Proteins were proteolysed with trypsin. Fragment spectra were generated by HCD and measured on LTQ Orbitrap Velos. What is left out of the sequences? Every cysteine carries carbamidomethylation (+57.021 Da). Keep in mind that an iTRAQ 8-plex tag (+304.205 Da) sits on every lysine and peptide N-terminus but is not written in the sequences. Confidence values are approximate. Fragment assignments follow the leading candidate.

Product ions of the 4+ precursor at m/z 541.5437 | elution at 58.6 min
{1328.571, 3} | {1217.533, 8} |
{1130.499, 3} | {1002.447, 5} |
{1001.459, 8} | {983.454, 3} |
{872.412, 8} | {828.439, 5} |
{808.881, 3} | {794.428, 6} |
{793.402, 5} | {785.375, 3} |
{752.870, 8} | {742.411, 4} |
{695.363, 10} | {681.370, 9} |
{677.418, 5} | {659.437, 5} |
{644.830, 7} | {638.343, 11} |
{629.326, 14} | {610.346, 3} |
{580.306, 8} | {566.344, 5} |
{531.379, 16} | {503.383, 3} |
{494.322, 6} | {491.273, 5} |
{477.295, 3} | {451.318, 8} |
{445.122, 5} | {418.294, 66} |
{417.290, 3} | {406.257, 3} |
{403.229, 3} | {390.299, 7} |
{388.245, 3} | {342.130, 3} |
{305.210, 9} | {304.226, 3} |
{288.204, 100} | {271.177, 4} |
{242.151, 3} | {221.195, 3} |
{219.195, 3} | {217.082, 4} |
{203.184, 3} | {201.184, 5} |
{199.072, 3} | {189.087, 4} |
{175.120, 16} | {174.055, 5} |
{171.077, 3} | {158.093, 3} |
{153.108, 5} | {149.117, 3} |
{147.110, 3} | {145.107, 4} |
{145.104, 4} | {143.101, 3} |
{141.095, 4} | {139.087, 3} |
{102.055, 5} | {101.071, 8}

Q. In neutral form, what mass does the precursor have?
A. The value is 2162.146 Da, the product of (m/z − 1.00728) and 4.

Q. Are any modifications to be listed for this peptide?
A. None.

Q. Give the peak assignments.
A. {"175.120": "y1 +R", "288.204": "y2 +I", "403.229": "y3 +D", "629.326": "y5 +PE", "742.411": "y6 +L", "580.306": "y10++", "644.830": "y11++ +E", "752.870": "y13++ +SE", "418.294": "b1 +L", "531.379": "b2 +L", "659.437": "b3 +Q", "158.093": "y1-NH3", "271.177": "y2-NH3", "390.299": "a1", "503.383": "a2", "189.087": "int(SE-CO)", "199.072": "int(SE-H2O)", "217.082": "int(SE)", "242.151": "int(LQ)", "342.130": "int(PED)", "101.071": "Q immonium", "102.055": "E immonium", "305.210": "whole tag"}

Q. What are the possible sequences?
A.
1. LLQSEESSSRLPEDIR [secure]

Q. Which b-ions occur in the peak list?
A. b1, b2 and b3.

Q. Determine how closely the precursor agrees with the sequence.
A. m/z (calc) = 541.5444; error = -1.3 ppm.

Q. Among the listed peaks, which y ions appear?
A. y1, y2, y3, y5, y6, y10, y11 and y13.

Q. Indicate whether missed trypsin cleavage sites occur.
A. n = 1; after R10.